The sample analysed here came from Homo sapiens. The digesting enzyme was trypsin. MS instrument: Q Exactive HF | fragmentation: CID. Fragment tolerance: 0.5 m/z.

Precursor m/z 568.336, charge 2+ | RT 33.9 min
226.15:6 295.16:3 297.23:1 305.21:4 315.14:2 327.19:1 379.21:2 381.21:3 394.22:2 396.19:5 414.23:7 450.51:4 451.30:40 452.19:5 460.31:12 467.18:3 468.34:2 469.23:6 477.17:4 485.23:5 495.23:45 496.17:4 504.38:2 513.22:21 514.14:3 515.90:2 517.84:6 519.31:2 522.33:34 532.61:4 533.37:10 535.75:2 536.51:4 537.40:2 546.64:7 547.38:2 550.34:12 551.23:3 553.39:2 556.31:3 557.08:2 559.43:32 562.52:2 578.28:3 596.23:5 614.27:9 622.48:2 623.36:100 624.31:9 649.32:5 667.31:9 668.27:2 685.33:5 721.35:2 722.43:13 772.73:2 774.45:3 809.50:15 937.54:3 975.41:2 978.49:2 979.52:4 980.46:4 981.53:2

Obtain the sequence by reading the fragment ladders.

The precursor is at m/z 568.336, its charge is 2+, and its neutral mass is 1134.657 Da.

We read the y series from the C-terminus, starting from water plus a proton (19.018):
y1 451.30: +432.28 = K(+304.21)
y2 522.33: +71.03 = A
y3 623.36: +101.03 = T
y4 722.43: +99.07 = V
y5 809.50: +87.07 = S
y6 937.54: +128.04 = Q
Difference between MH+ and the last y ion: 198.12 = perhaps P + T, or V + V (order unknown)

Take a proton (1.007) as the start and read the b series from the N-terminus:
b? 327.19: +326.18 = maybe Y + Y
b? 414.23: +87.04 = S
b? 513.22: +98.99 = V
b? 614.27: +101.05 = T
b? 685.33: +71.06 = A
Interval from the last b ion to the full peptide (MH+ less H2O): 432.32 = K(+304.21)

Reading, N- to C-terminus: <198.12>QSVTAK(+304.21) (unresolved stretches are given as masses).

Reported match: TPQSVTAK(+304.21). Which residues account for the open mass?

TP weighs 198.100, for the gap of 198.12.
Its calculated mass is 1134.657 Da, and the precursor gives 1134.657.

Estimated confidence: 0.99
Fragment matches:
b3: 327.19
b4-H2O: 396.19
b4: 414.23
y1: 451.30
y1 iso1: 452.19
y6-H2O++: 460.31
y6++: 469.23
a5: 485.23
b5-H2O: 495.23
y2-H2O: 504.38
b5: 513.22
b5 iso1: 514.14
y7++: 517.84
y2: 522.33
p-H2O++: 559.43
b6-H2O: 596.23
b6: 614.27
y3: 623.36
y3 iso1: 624.31
b7-H2O: 667.31
b7: 685.33
y4: 722.43
y5: 809.50
y6: 937.54